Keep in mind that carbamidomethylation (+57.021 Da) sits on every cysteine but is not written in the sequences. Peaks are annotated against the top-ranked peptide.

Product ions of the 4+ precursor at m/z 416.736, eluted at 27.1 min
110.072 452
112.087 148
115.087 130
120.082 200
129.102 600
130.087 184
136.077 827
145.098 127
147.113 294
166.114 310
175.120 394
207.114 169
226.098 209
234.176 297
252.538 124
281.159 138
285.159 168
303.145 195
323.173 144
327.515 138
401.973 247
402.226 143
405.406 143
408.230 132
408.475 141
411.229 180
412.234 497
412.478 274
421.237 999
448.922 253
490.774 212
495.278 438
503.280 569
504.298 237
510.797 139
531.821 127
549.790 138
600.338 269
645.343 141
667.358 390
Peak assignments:
421.237	y8^2
136.077	Imm-Y
412.234	b6^2
175.120	y1
667.358	b5
166.114	y2^2
412.478	prec-NH3^4
448.922	y12^3
504.298	b4
490.774	y9-NH3^2
303.145	b2-NH3
411.229	y11^3
285.159	int VAGG
112.087	Imm-R-NH3
323.173	y6^2
402.226	b11^3
645.343	y6
281.159	y8^3
Assignment: YRLAYRPVAGGERR
Probability: 0.50
Could also be: YRIAYRPVAGGERR (confidence 0.50)
I/L variants: identical fragment masses.
Observed mass: 1662.915 Da

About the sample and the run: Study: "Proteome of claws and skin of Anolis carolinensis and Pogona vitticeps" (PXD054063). Organisms in this study: Anolis carolinensis and Pogona vitticeps. Tissue lysed in urea/thiourea/CHAPSO/DTT at 70 °C, homogenized, reduced, alkylated, SP3 bead cleanup, trypsin/LysC digestion, SPE; nano-LC Ultimate 3000 with Orbitrap Exploris 480 and FAIMS. Sample conditions: material: back skin. Peptides were produced with trypsin as the protease. Measured on Orbitrap Exploris 480 (HCD).